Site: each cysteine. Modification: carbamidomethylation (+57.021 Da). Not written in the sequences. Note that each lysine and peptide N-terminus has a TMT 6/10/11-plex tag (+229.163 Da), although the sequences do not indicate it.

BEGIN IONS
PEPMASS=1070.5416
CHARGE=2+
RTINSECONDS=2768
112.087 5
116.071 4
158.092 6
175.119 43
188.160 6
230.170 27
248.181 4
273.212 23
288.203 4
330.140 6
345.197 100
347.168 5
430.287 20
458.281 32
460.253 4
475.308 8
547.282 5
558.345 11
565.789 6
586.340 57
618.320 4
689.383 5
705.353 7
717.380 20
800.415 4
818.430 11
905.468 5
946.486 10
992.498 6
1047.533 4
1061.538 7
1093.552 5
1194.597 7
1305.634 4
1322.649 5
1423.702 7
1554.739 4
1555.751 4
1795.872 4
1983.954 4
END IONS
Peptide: DIQMTQTTSSLSASLGDR
Confidence in the match: high, 99%
Chemical formula: C84[13C]4H151N24[15N]O34S
Precursor error: +0.3 ppm
Cleavages seen: 16 of 17
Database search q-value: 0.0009
Measured neutral mass: 2139.069 Da
Peak identities:
mz,ion
175.119,y1
347.168,y3
460.253,y4
547.282,y5
618.320,y6
705.353,y7
905.468,y9
992.498,y10
1093.552,y11
1194.597,y12
1423.702,y14
1554.739,y15
1795.872,y17
345.197,b1
458.281,b2
586.340,b3
717.380,b4
818.430,b5
946.486,b6
1047.533,b7
1322.649,b10
158.092,y1-NH3
330.140,y3-NH3
800.415,b5-H2O
430.287,a2
558.345,a3
689.383,a4
1061.538,precursor-H2O++
112.087,imm. R-NH3
230.170,cleaved tag
1555.751,y15 isotope

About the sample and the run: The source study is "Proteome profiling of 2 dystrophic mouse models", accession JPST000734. Sample species: Mus musculus. Recorded for this sample: strain: C57BL/6 background; material: tibialis anterior muscle; health: mixed: healthy and Duchenne muscular dystrophy models; time: 80 weeks of age; multiplexed genotypes: wild type, mdx, mdx52 (3 mice each); fraction: IEF fraction 22. Digestion of the proteins employed trypsin. Instrument and fragmentation method: Q Exactive, HCD.